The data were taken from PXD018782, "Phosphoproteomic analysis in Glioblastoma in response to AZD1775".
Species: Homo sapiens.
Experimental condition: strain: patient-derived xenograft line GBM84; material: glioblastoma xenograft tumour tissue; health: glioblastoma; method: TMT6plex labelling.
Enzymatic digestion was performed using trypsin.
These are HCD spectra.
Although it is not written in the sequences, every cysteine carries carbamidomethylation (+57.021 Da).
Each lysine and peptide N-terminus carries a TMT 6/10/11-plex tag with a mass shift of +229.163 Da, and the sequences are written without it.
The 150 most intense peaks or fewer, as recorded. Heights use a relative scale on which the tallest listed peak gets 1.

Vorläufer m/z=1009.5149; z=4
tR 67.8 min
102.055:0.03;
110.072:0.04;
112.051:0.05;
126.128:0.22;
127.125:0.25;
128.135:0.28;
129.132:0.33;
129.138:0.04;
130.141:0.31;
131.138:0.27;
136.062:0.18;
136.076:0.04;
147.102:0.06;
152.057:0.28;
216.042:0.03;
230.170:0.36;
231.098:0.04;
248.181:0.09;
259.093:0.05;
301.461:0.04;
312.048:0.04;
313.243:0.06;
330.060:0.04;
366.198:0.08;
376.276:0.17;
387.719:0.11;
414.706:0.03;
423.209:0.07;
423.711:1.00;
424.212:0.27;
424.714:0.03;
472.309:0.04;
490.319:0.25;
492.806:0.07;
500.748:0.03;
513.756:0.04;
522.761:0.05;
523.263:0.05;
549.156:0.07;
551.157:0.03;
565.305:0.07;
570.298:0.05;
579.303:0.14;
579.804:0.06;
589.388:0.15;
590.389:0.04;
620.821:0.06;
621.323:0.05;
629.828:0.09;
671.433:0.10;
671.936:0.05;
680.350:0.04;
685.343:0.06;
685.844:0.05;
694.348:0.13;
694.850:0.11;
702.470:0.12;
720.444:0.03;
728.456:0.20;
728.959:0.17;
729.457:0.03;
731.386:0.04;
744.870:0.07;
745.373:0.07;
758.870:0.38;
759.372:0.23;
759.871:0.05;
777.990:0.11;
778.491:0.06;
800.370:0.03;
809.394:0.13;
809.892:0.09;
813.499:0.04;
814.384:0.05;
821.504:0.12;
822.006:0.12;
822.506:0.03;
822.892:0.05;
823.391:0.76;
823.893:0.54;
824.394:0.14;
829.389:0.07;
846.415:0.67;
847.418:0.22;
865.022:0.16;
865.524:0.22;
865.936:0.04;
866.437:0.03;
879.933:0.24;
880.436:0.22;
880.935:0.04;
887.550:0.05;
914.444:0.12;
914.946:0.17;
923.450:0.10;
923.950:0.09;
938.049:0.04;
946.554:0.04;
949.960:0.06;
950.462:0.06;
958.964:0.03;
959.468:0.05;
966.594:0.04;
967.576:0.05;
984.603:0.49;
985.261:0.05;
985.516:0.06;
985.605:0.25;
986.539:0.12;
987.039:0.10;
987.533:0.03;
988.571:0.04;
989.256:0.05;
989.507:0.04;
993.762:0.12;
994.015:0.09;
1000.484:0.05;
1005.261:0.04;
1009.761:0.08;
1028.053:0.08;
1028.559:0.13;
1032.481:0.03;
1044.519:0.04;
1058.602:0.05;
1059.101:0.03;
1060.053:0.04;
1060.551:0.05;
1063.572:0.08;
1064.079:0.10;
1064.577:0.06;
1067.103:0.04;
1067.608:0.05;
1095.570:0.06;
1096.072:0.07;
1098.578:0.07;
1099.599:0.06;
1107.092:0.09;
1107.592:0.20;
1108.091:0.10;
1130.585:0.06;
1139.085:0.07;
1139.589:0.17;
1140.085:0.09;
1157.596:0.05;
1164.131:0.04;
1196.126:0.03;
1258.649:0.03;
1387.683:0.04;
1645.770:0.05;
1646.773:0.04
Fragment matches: 376.276 -> y1 | 490.319 -> y2 | 589.388 -> y3 | 702.470 -> y4 | 887.550 -> y6 | 984.603 -> y7 | 492.806 -> y7^2 | 671.433 -> y8^2 | 728.456 -> y9^2 | 777.990 -> y10^2 | 821.504 -> y11^2 | 865.022 -> y12^2 | 986.539 -> y13^2 | 1060.053 -> y14^2 | 1095.570 -> y15^2 | 1139.085 -> y16^2 | 731.386 -> b4 | 366.198 -> b4^2 | 846.415 -> b5 | 423.711 -> b5^2 | 1044.519 -> b7 | 522.761 -> b7^2 | 1157.596 -> b8 | 579.303 -> b8^2 | 1258.649 -> b9 | 629.828 -> b9^2 | 1387.683 -> b10 | 694.348 -> b10^2 | 758.870 -> b11^2 | 1645.770 -> b12 | 823.391 -> b12^2 | 879.933 -> b13^2 | 923.450 -> b14^2 | 958.964 -> b15^2 | 1032.481 -> b16^2 | 472.309 -> y2-18 | 813.499 -> y5-17 | 967.576 -> y7-17 | 1028.053 -> y14-64^2 | 1063.572 -> y15-64^2 | 1107.092 -> y16-64^2 | 1130.585 -> y16-17^2 | 829.389 -> b5-17 | 414.706 -> b5-18^2 | 513.756 -> b7-18^2 | 1139.589 -> b8-18 | 570.298 -> b8-18^2 | 620.821 -> b9-18^2 | 685.343 -> b10-18^2 | 814.384 -> b12-18^2 | 914.444 -> b14-18^2 | 949.960 -> b15-18^2 | 1005.261 -> prec-17^4 | 231.098 -> internal TE | 259.093 -> internal EE | 102.055 -> immonium E | 136.076 -> immonium Y | 216.042 -> immonium Y(ph) | 230.170 -> tag ion | 126.128 -> tag reporter | 127.125 -> tag reporter | 128.135 -> tag reporter | 129.132 -> tag reporter | 129.138 -> tag reporter | 130.141 -> tag reporter | 131.138 -> tag reporter | 424.212 -> b5^2+i | 424.714 -> b5^2+2i | 523.263 -> b7^2+i | 579.804 -> b8^2+i | 590.389 -> y3+i | 621.323 -> b9-18^2+i | 671.936 -> y8^2+i | 685.844 -> b10-18^2+i | 694.850 -> b10^2+i | 728.959 -> y9^2+i | 729.457 -> y9^2+2i | 759.372 -> b11^2+i | 759.871 -> b11^2+2i | 778.491 -> y10^2+i | 822.006 -> y11^2+i | 822.506 -> y11^2+2i | 823.893 -> b12^2+i | 824.394 -> b12^2+2i | 847.418 -> b5+i | 865.524 -> y12^2+i | 880.436 -> b13^2+i | 880.935 -> b13^2+2i | 914.946 -> b14-18^2+i | 923.950 -> b14^2+i | 950.462 -> b15-18^2+i | 959.468 -> b15^2+i | 985.605 -> y7+i | 987.039 -> y13^2+i | 987.533 -> y13^2+2i | 1028.559 -> y14-64^2+i | 1060.551 -> y14^2+i | 1064.079 -> y15-64^2+i | 1064.577 -> y15-64^2+2i | 1096.072 -> y15^2+i | 1107.592 -> y16-64^2+i | 1108.091 -> y16-64^2+2i | 1646.773 -> b12+i
Rank 1: SREEDPTLTEEEISAM[Oxidation]Y[Phospho]SSVNKPGQLVNK
Probability: 98%
Modifications: oxidation on M16 and phosphorylation on Y17
Formula: C161[13C]12H284N40[15N]3O62PS
Calculated monoisotopic mass: 4034.0164 Da
Residues the ladder does not order: S1-E4, P6-T7, G24-Q25